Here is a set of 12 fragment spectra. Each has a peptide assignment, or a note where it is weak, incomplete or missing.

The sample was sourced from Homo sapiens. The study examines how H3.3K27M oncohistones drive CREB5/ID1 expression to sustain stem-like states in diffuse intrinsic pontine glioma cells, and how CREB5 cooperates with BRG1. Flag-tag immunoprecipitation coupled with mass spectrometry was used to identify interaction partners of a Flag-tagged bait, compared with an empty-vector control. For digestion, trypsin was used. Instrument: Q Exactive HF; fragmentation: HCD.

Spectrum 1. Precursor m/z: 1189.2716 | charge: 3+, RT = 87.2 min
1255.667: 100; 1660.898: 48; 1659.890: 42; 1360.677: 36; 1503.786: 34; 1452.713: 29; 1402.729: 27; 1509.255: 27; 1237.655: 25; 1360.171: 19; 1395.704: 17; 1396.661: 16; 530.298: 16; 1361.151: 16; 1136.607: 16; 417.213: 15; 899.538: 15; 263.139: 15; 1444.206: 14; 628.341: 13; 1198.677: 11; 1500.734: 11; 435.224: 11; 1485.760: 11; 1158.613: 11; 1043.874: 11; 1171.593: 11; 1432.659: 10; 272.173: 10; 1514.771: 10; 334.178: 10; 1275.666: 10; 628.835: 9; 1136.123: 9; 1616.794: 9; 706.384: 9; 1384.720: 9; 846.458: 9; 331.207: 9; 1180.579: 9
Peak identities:
- 899.54: y7
- 1158.61: y10
- 1255.67: y11
- 628.34: y11²⁺
- 1402.73: y12
- 1503.79: y13
- 1659.89: y15
- 1360.68: y25²⁺
- 1616.79: y30²⁺
- 263.14: b2
- 334.18: b3
- 435.22: b4
- 846.46: b8
- 1237.66: y11-H2O
- 1384.72: y12-H2O
- 1485.76: y13-H2O
- 1444.21: y27-H2O²⁺
- 1500.73: y28-H2O²⁺
- 417.21: b4-H2O
- 530.30: b5-H2O
- 1660.90: y15+i
Proposed sequence: VYATILNAGTN(-nh3)TDGFKEQGVTFPSGDIQEQLIR (20%); else VYATILNAGTNTDGFKEQ(-nh3)GVTFPSGDIQEQLIR (15%)
Too few site-determining ions to place the modification firmly.

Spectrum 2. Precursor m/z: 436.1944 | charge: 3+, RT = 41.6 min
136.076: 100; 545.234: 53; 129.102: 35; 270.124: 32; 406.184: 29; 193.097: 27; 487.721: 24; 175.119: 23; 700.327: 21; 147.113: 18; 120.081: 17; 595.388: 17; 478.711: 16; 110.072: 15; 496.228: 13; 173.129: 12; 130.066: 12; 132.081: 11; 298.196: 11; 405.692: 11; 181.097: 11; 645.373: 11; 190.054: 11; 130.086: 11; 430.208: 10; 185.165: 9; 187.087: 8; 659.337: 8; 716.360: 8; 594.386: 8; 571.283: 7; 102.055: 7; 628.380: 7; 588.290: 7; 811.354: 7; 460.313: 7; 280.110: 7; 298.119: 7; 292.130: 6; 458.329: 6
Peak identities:
- 147.11: y1
- 571.28: y4
- 700.33: y5
- 496.23: y7²⁺
- 129.10: y1-H2O
- 130.09: y1-NH3
- 130.07: y2-NH3²⁺
- 811.35: y6-NH3
- 405.69: y6-H2O²⁺
- 406.18: y6-NH3²⁺
- 487.72: y7-NH3²⁺
- 298.12: b2-H2O
- 102.06: a1
- 292.13: YQ internal
- 110.07: immonium H
- 136.08: immonium Y
Proposed sequence: EWYQETH(cam)EK (50%); else EWYQETHE(cam)K (25%)
Too few site-determining ions to place the modification firmly.

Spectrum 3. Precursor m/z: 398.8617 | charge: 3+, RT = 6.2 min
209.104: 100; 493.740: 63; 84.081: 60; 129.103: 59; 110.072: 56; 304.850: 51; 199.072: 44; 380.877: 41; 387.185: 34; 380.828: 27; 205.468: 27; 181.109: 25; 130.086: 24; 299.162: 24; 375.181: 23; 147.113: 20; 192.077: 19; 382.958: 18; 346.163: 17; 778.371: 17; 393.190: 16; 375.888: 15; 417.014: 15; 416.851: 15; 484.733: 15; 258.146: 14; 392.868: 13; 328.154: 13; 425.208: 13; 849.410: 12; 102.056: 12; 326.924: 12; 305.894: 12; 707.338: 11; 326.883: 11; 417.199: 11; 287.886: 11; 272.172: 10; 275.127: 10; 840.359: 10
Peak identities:
- 147.11: y1
- 707.34: y5
- 778.37: y6
- 849.41: y7
- 425.21: y7²⁺
- 493.74: y8²⁺
- 375.18: y9³⁺
- 209.10: b2
- 346.16: b3
- 417.20: b4
- 129.10: y1-H2O
- 130.09: y1-NH3
- 258.15: y2-H2O
- 387.19: y3-H2O
- 484.73: y8-H2O²⁺
- 328.15: b3-H2O
- 181.11: a2
- 393.19: precursor-NH3³⁺
- 275.13: HH internal
- 84.08: immonium K-NH3
- 102.06: immonium E
- 110.07: immonium H
Proposed sequence: AHHAAC(cam)K(me)EEK (75%); else AHHAAC(cam)KE(me)EK (10%)
Too few site-determining ions to place the modification firmly.
Organism: Homo sapiens

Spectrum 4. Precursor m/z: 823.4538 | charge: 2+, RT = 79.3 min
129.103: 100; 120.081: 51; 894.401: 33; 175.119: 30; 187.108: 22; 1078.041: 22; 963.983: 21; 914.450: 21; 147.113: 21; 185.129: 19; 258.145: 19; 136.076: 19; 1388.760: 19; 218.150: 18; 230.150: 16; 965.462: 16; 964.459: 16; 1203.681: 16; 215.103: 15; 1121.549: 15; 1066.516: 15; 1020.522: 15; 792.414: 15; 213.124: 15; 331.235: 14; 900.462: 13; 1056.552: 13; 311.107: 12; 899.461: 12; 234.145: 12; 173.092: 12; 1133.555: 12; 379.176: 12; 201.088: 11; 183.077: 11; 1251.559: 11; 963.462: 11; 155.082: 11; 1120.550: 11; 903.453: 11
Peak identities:
- 147.11: y1
- 218.15: y2
- 331.24: y3
- 1203.68: y10
- 1388.76: y12
- 258.15: b2
- 129.10: a1
- 230.15: a2
- 120.08: immonium F
Proposed sequence: (cam)-VTGQNQEQFLLLAK (35%)

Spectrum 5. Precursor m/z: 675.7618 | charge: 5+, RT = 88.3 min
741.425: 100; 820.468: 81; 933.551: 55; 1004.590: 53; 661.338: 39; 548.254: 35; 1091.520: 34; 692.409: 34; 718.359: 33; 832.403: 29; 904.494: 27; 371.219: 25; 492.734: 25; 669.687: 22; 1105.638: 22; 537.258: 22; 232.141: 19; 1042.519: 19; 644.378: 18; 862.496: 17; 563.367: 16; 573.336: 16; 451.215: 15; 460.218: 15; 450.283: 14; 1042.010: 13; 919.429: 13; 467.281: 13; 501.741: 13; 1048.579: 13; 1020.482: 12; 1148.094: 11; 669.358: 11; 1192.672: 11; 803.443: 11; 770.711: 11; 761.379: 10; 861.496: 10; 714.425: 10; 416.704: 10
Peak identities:
- 232.14: y2
- 573.34: y5
- 644.38: y6
- 741.43: y7
- 371.22: y7²⁺
- 1042.52: b18²⁺
- 1148.09: b20²⁺
- 460.22: GLW(diox)A internal
Proposed sequence: VLLSLEHGLW(diox)APNLHFHSPNPEIPALLDGR (30%)

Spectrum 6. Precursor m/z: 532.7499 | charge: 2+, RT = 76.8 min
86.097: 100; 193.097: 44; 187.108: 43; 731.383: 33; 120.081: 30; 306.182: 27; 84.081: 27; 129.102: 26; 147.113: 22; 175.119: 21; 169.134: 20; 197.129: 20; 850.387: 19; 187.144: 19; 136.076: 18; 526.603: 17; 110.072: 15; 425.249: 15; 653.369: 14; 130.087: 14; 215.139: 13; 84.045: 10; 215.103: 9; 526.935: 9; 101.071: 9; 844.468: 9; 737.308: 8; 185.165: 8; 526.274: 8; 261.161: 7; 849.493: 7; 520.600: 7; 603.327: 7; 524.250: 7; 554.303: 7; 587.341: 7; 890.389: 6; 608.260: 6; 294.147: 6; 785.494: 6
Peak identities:
- 147.11: y1
- 737.31: y5
- 850.39: y6
- 215.10: b2
- 608.26: b5
- 129.10: y1-H2O
- 130.09: y1-NH3
- 187.11: a2
- 84.05: immonium E-H2O
- 84.08: immonium K-NH3
- 86.10: immonium L/I
- 120.08: immonium F
- 136.08: immonium Y
Proposed sequence: DVIEEYFK and a sodium ion in place of a proton (+21.982 Da), position not fixed by the fragments (65%)

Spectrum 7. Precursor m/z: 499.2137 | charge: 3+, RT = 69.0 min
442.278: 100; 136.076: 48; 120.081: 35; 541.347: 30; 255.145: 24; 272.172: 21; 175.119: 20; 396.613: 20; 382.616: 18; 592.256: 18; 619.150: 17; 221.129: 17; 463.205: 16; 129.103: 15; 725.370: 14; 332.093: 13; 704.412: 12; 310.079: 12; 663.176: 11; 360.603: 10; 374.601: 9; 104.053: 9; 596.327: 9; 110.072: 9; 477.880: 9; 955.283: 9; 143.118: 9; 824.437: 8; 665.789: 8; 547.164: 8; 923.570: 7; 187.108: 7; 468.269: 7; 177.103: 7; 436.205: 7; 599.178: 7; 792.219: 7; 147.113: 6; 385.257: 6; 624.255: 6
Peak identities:
- 175.12: y1
- 272.17: y2
- 385.26: y3
- 442.28: y4
- 541.35: y5
- 704.41: y6
- 624.26: y10²⁺
- 663.18: b5
- 792.22: b6
- 955.28: b7
- 255.15: y2-NH3
- 592.26: y10-CH4SO²⁺
- 599.18: b5-CH4SO
- 221.13: a2
- 477.88: precursor-CH4SO³⁺
- 104.05: immonium M
- 120.08: immonium F
- 136.08: immonium Y
Proposed sequence: TFNM(ox)DEYVGLPR + a calcium ion in place of two protons (+37.947 Da) (site open) (90%)

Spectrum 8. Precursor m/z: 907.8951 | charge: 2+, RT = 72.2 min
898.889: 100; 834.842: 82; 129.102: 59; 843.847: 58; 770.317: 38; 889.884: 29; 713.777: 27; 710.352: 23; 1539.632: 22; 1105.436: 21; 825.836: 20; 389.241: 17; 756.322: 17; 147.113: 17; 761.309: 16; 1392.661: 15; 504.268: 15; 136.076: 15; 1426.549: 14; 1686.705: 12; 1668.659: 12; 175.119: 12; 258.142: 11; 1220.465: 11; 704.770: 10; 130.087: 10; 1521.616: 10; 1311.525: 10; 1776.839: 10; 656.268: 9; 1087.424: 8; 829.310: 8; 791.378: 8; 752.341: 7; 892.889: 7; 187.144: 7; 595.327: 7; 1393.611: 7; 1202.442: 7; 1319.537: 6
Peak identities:
- 147.11: y1
- 389.24: y3
- 504.27: y4
- 791.38: y7
- 1105.44: y9
- 1220.47: y10
- 1319.54: y11
- 1686.71: y14
- 843.85: y14²⁺
- 595.33: b5
- 710.35: b6
- 1311.53: b11
- 656.27: b11²⁺
- 1426.55: b12
- 713.78: b12²⁺
- 1539.63: b13
- 770.32: b13²⁺
- 1668.66: b14
- 834.84: b14²⁺
- 129.10: y1-H2O
- 130.09: y1-NH3
- 258.14: y2-H2O
- 1087.42: y9-H2O
- 1202.44: y10-H2O
- 704.77: b12-H2O²⁺
- 1521.62: b13-H2O
- 761.31: b13-H2O²⁺
- 825.84: b14-H2O²⁺
- 898.89: precursor-H2O²⁺
- 136.08: immonium Y
Proposed sequence: KFGYVDFESAEDLEK with a calcium ion in place of two protons (+37.947 Da); the site is not settled (90%)
Organism: Homo sapiens

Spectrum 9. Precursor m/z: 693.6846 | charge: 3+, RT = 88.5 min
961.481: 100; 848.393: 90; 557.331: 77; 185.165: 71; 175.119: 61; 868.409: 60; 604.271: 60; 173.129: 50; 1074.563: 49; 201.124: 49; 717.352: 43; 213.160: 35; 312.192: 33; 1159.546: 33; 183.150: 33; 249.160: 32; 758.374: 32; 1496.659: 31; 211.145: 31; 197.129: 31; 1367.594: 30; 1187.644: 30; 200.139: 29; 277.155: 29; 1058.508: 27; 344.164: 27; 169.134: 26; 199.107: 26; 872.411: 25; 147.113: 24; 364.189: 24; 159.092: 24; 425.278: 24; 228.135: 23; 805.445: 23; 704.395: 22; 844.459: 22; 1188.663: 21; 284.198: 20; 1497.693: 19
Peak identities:
- 175.12: y1
- 758.37: y5
- 872.41: y6
- 1159.55: y8
- 201.12: b2
- 364.19: b3
- 173.13: a2
- 344.16: PVM(ox) internal
- 159.09: immonium W
Proposed sequence: SLYVPVM(ox)ITWNPHWYR at M+1 (90%)
Mods: oxidation on M7 | Formula: C100H140N24O23S | Intensity explained: 22% | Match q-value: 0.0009 | Organism: Homo sapiens

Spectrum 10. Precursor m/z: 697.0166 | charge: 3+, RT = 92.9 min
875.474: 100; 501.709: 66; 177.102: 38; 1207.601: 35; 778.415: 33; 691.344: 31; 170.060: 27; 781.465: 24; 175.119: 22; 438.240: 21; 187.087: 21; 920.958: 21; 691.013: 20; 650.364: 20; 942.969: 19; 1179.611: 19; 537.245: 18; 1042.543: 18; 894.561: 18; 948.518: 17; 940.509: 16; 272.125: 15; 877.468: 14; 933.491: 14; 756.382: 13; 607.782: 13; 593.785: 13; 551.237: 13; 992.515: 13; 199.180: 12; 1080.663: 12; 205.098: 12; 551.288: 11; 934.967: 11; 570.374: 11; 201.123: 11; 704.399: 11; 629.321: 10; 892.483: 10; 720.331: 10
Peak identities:
- 175.12: y1
- 551.29: y4
- 650.36: y5
- 778.42: y6
- 875.47: y7
- 438.24: y7²⁺
- 942.97: y16²⁺
- 205.10: b2
- 187.09: b2-H2O
- 177.10: a2
- 691.01: precursor-H2O³⁺
- 691.34: precursor-NH3³⁺
- 201.12: LS internal
Proposed sequence: GFSELSTLEVLPQVYNVR + a calcium ion in place of two protons (+37.947 Da) (site open) (40%)

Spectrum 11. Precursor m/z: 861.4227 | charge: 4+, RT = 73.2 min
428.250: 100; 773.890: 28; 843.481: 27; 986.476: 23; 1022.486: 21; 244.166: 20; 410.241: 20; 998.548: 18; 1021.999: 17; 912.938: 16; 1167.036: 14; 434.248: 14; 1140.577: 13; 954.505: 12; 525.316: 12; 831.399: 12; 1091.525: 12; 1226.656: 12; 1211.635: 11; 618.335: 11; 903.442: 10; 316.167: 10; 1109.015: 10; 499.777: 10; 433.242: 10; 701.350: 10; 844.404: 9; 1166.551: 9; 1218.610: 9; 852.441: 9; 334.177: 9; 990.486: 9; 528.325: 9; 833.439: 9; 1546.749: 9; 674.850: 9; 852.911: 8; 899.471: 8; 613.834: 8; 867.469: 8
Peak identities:
- 525.32: y4
- 867.47: y8
- 954.51: y9
- 1140.58: y10
- 1211.64: y11
- 674.85: y12²⁺
- 1546.75: y14
- 773.89: y14²⁺
- 831.40: y15²⁺
- 912.94: y16²⁺
- 986.48: y17²⁺
- 1022.00: y18²⁺
- 1109.02: y19²⁺
- 899.47: b8
- 998.55: b9
- 499.78: b9²⁺
- 1226.66: b11
- 613.83: b11²⁺
Proposed sequence: LKYQHTGAVLDC(pam)AFYDPTHAWSGGLDHQLK (40%)

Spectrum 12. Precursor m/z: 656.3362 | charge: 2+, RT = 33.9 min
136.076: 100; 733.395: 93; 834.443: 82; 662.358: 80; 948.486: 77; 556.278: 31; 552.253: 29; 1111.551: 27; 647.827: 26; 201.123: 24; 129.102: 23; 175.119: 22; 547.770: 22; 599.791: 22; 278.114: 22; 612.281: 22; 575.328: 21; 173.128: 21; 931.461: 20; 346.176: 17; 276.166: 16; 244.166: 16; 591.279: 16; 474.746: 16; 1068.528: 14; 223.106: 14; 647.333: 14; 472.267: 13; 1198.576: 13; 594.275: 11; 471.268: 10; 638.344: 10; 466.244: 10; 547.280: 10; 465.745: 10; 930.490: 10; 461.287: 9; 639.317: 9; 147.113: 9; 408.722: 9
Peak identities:
- 175.12: y1
- 276.17: y2
- 461.29: y3
- 575.33: y4
- 662.36: y5
- 733.40: y6
- 834.44: y7
- 948.49: y8
- 474.75: y8²⁺
- 1111.55: y9
- 556.28: y9²⁺
- 1198.58: y10
- 599.79: y10²⁺
- 201.12: b2
- 408.72: y7-H2O²⁺
- 931.46: y8-NH3
- 465.75: y8-H2O²⁺
- 547.77: y9-NH3²⁺
- 591.28: y10-NH3²⁺
- 346.18: b3-H2O
- 173.13: a2
- 647.33: precursor-H2O²⁺
- 647.83: precursor-NH3²⁺
- 278.11: YN internal
- 136.08: immonium Y
- 466.24: y8-H2O²⁺+i
Proposed sequence: LSYNTASNK(cam)TR (90%)
Mods: carbamidomethylation on K9 | Formula: C54H90N18O20 | Intensity explained: 80% | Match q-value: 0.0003 | Organism: Homo sapiens